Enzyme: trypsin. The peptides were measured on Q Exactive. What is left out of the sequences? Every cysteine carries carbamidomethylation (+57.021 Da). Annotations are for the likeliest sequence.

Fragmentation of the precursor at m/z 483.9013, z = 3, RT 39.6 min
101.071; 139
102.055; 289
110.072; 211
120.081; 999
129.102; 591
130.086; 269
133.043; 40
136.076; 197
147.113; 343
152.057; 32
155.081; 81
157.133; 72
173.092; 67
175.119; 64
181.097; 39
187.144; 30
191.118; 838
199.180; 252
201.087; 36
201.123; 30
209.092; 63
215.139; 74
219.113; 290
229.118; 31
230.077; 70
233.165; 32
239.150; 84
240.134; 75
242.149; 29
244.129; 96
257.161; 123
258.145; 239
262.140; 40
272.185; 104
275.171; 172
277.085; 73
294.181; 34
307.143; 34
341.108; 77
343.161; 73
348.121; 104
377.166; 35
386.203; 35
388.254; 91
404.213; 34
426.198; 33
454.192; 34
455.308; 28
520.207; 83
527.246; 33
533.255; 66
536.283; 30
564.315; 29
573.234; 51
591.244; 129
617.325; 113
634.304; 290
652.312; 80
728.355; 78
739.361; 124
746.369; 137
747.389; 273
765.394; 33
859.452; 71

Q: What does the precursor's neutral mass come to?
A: It comes to 1448.682 Da, via (m/z − 1.00728) × 3.

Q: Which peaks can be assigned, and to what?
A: 101.07 -> Imm-Q, 102.06 -> Imm-E, 129.10 -> y1-H2O, 130.09 -> y1-NH3, 147.11 -> y1, 244.13 -> b2, 257.16 -> y2-H2O, 258.15 -> y2-NH3, 275.17 -> y2, 343.16 -> internal NDL, 348.12 -> internal M(+15.99)EA, 388.25 -> y3, 520.21 -> b4, 527.25 -> b5-CH4SO, 573.23 -> b5-H2O, 591.24 -> b5, 617.33 -> y5, 728.36 -> y6-H2O, 746.37 -> y6, 859.45 -> y7

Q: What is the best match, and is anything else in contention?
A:
- DKM(+15.99)EALENDLQK (firm)

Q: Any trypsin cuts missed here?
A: 1, after K2.

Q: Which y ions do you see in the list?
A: y1, y2, y3, y5, y6 and y7.